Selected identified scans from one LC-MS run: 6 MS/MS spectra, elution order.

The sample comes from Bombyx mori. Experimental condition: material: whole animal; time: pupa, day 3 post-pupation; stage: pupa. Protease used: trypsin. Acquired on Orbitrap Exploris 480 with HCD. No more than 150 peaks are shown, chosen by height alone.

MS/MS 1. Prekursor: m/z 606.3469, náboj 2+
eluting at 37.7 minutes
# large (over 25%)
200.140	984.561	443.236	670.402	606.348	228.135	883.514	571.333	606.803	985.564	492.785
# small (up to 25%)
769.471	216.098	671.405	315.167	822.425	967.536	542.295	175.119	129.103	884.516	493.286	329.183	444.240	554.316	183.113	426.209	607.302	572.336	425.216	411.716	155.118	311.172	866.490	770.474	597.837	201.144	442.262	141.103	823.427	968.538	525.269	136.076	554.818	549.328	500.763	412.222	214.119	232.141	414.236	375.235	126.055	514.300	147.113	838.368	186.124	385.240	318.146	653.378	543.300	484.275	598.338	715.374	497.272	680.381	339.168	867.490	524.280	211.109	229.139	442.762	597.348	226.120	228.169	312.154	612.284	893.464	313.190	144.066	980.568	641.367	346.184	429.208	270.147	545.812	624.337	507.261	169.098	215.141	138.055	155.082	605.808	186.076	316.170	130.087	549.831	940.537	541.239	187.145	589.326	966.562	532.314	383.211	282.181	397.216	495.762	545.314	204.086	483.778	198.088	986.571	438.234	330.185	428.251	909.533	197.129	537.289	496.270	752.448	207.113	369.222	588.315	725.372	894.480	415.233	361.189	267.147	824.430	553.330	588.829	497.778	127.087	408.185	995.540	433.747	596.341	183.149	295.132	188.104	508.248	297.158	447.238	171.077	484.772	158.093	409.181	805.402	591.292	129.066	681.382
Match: NITNVVKPGNR [very strong, 99%]
Error: +0.8 ppm
Bond coverage: 9 of 10
Residues the ladder does not order: G9-N10
Identified fragments: y1 175.119, y3 346.184, y4 443.236, y5 571.333, y6 670.402, y7++ 385.240, y8 883.514, y8++ 442.262, y9 984.561, y9++ 492.785, y10++ 549.328, b2 228.135, b3 329.183, b5 542.295, b6 641.367, y1-NH3 158.093, y4-NH3 426.209, y6-NH3 653.378, y7-NH3 752.448, y8-NH3 866.490, y8-NH3++ 433.747, y9-NH3 967.536, y9-H2O++ 483.778, y9-NH3++ 484.275, b2-NH3 211.109, b3-H2O 311.172, b3-NH3 312.154, b4-H2O 425.216, b5-H2O 524.280, b5-NH3 525.269, b6-NH3 624.337, a2 200.140, a5 514.300, precursor-H2O++ 597.348, precursor-NH3++ 597.837, precursor++ 606.348, internal-PG-CO 127.087, internal-PG 155.082, internal-NV-CO 186.124, internal-IT-CO 187.145, internal-TN-CO 188.104, internal-IT-H2O 197.129, internal-TN-H2O 198.088, internal-NV 214.119, internal-IT 215.141, internal-TN 216.098, internal-VK 228.169, internal-TNV-H2O 297.158, internal-NVV 313.190, internal-TNV 315.167, internal-TNVV 414.236, internal-ITNV 428.251, a2 isotope 201.144, b2 isotope 229.139, internal-TNV isotope 316.170, b3 isotope 330.185, y8++ isotope 442.762, y4 isotope 444.240, y9-NH3++ isotope 484.772, y9++ isotope 493.286, b5 isotope 543.300, y10++ isotope 549.831, y5 isotope 572.336, precursor-NH3++ isotope 598.338, y6 isotope 671.405, y8-NH3 isotope 867.490, y8 isotope 884.516, y9-NH3 isotope 968.538, y9 isotope 985.564, y9 2nd isotope 986.571

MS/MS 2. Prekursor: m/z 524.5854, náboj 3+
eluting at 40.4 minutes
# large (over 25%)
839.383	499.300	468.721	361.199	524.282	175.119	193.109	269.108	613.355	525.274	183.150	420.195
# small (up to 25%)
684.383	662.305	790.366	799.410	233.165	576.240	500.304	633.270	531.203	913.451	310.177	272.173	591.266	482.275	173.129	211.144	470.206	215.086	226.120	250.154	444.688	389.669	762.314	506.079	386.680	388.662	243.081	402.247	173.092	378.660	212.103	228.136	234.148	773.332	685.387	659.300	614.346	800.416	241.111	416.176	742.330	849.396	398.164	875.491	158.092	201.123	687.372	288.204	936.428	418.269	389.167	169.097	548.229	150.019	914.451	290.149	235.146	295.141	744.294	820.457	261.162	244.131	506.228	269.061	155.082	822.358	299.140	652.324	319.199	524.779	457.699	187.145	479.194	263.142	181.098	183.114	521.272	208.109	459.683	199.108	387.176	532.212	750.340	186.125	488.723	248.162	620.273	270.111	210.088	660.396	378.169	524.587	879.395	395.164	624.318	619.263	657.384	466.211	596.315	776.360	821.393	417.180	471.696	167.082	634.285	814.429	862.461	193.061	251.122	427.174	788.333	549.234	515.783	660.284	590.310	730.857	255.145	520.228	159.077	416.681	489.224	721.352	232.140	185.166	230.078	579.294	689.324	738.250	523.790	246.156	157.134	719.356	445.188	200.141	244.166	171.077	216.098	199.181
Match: HMFDKNDANPNLR [very strong, 99%]
Error: +2.1 ppm
Bond coverage: 10 of 12
Residues the ladder does not order: H1-M2, A8-N9
Identified fragments: y1 175.119, y2 288.204, y3 402.247, y4 499.300, y4++ 250.154, y6 684.383, y7 799.410, y8 913.451, y9++ 521.272, y11++ 652.324, b2 269.108, b3 416.176, b4 531.203, b5 659.300, b6++ 387.176, b7++ 444.688, y1-NH3 158.092, y4-NH3 482.275, y5-NH3 596.315, b3-H2O 398.164, b6-H2O++ 378.169, b6-NH3++ 378.660, b8-NH3++ 471.696, a2 241.111, precursor+++ 524.587, b2 isotope 270.111, b3 isotope 417.180, b7++ isotope 445.188, y4 isotope 500.304, y6 isotope 685.387, y7 isotope 800.416, y8 isotope 914.451

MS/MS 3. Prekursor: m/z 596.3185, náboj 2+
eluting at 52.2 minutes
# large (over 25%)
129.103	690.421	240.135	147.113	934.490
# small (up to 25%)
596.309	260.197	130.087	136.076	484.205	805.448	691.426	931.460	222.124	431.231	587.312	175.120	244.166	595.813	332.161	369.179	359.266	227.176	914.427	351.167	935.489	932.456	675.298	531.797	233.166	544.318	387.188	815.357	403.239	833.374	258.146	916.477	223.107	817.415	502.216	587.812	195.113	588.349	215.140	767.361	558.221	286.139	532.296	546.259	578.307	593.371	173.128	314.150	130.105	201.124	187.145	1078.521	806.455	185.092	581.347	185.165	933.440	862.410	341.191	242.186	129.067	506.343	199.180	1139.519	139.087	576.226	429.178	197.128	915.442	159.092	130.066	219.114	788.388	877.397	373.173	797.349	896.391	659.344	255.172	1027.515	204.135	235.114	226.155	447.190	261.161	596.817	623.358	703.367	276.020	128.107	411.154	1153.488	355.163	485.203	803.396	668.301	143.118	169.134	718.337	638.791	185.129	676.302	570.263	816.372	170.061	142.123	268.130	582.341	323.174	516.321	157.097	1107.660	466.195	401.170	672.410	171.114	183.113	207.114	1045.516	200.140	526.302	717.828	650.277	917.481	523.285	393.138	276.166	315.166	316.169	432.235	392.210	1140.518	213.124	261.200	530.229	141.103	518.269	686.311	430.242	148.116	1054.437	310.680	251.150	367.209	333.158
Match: EKEDPSFVLK [very strong, 99%]
Error: +3.5 ppm
Bond coverage: 8 of 9
Residues the ladder does not order: S6-F7
Identified fragments: y1 147.113, y2 260.197, y3 359.266, y5 593.371, y6 690.421, y7 805.448, y8 934.490, y9++ 531.797, b2 258.146, b3 387.188, b4 502.216, b7 833.374, b9 1045.516, y1-H2O 129.103, y1-NH3 130.087, y2-H2O 242.186, y6-H2O 672.410, y8-H2O 916.477, y9-NH3++ 523.285, b2-H2O 240.135, b3-H2O 369.179, b4-H2O 484.205, b7-H2O 815.357, b8-H2O 914.427, b9-H2O 1027.515, precursor-H2O++ 587.312, internal-PS-CO 157.097, internal-PS 185.092, internal-PSF-H2O 314.150, internal-PSF 332.161, internal-KED-H2O 355.163, internal-KED 373.173, internal-PSFV 431.231, internal-DPSF 447.190, internal-PSFVL 544.318, y1-H2O isotope 130.105, y1 isotope 148.116, y2 isotope 261.200, internal-PSFV isotope 432.235, y9++ isotope 532.296, precursor-H2O++ isotope 587.812, y6 isotope 691.426, y7 isotope 806.455, y8-H2O isotope 917.481, y8 isotope 935.489

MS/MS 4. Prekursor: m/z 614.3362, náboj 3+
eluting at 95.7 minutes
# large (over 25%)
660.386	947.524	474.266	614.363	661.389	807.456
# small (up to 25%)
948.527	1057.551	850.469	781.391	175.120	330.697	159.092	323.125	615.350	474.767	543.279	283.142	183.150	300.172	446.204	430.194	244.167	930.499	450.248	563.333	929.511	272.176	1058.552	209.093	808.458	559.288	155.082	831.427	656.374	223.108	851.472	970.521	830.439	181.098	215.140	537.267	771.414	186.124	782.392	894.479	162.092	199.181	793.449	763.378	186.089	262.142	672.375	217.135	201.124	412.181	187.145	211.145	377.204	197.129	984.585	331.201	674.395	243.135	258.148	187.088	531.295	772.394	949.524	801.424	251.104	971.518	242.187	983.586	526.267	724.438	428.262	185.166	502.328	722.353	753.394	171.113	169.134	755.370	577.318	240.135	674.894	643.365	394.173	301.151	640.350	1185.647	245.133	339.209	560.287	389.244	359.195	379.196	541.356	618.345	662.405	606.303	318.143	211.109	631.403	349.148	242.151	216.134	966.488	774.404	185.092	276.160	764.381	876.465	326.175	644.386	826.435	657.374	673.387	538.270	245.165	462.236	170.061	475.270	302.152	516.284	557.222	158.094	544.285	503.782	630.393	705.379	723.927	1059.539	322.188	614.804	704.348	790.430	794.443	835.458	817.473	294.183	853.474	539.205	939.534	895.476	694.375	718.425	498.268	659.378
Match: SKYTGPFLPGYQLLEK [very strong, 99%]
Error: +5.3 ppm
Bond coverage: 11 of 15
Residues the ladder does not order: S1-K2, T4-G5, P6-F7, E15-K16
Identified fragments: y2 276.160, y3 389.244, y4 502.328, y5 630.393, y6 793.449, y7 850.469, y8 947.524, y8++ 474.266, b2 216.134, b3 379.196, b5 537.267, b7 781.391, b8 894.479, b11++ 606.303, y2-H2O 258.148, y8-H2O 929.511, y8-NH3 930.499, y12-H2O++ 672.375, b3-H2O++ 181.098, b4-H2O 462.236, b7-H2O 763.378, b8-H2O 876.465, b14-H2O++ 774.404, a7 753.394, internal-GPF 302.152, internal-PGYQ 446.204, internal-PGYQL 559.288, y8++ isotope 474.767, y8++ 2nd isotope 475.270, b5 isotope 538.270, internal-PGYQL isotope 560.287, b7-H2O isotope 764.381, b7 isotope 782.392, y7 isotope 851.472, b8 isotope 895.476, y8 isotope 948.527, y8 2nd isotope 949.524

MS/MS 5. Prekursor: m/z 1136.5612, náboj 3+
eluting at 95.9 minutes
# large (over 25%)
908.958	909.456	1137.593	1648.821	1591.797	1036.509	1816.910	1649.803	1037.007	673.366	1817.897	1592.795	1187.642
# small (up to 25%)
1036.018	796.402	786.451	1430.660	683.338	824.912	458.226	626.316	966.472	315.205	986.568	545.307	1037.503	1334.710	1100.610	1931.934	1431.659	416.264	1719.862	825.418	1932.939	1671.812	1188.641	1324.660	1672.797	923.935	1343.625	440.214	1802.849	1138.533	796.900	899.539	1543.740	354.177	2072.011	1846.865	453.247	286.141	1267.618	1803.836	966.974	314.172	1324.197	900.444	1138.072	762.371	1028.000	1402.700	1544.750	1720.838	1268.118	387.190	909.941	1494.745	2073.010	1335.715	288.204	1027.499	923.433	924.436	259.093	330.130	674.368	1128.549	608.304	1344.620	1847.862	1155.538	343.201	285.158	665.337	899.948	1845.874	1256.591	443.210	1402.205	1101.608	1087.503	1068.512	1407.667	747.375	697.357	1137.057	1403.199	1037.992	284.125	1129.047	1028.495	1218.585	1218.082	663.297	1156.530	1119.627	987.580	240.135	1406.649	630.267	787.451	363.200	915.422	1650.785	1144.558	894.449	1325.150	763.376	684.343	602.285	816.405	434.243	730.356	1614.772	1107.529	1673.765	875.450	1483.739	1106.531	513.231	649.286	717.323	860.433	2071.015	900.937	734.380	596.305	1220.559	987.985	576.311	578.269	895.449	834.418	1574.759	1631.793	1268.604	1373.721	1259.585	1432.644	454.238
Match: LAEEYGVIVTFDPKPVQDWNGSGAHTNFSTK [strong, 90%]
Error: +4.3 ppm
Bond coverage: 13 of 30
Residues the ladder does not order: L1-E3, Y5-G6, V9-D12, P13-K14, P15-D18, G21-A24, N27-K31
Identified fragments: y5 596.305, y6 697.357, y7 834.418, y11 1106.531, y12 1220.559, y13 1406.649, y17 1845.874, y17++ 923.433, y19 2071.015, y19++ 1036.018, b3 314.172, b4 443.210, b6 663.297, b7 762.371, b8 875.450, y7-H2O 816.405, y12-NH3++ 602.285, y19-NH3++ 1027.499, a7 734.380, b7 isotope 763.376, y17++ isotope 923.935, y17++ 2nd isotope 924.436, y19-NH3++ isotope 1028.000, y19-NH3++ 2nd isotope 1028.495, y11 isotope 1107.529, y17 isotope 1846.865, y17 2nd isotope 1847.862

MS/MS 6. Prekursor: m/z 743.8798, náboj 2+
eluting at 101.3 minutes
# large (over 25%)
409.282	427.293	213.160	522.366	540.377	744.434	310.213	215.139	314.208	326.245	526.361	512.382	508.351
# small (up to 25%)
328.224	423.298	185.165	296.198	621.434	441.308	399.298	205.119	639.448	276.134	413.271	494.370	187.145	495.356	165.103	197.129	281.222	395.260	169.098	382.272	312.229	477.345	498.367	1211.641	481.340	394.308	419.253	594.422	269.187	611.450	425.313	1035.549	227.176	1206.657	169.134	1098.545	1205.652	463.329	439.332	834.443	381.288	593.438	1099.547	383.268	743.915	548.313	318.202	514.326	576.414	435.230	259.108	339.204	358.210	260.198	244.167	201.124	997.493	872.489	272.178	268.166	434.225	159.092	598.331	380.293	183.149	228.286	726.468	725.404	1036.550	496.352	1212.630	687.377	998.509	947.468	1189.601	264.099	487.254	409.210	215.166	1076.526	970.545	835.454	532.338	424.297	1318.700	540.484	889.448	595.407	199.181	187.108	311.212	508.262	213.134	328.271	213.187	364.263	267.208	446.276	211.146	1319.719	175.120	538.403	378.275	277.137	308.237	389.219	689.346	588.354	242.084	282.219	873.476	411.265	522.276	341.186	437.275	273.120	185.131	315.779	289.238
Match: FQLTYFSLENPK [strong, 90%]
Error: -3.6 ppm
Bond coverage: 8 of 11
Residues the ladder does not order: F1-Q2, S7-L8, P11-K12
Identified fragments: y2 244.167, y3 358.210, y4 487.254, y6 687.377, y7 834.443, y8 997.493, y9 1098.545, y10 1211.641, b2 276.134, b3 389.219, y3-NH3 341.186, y7-NH3++ 409.210, b2-NH3 259.108, b2 isotope 277.137, y9 isotope 1099.547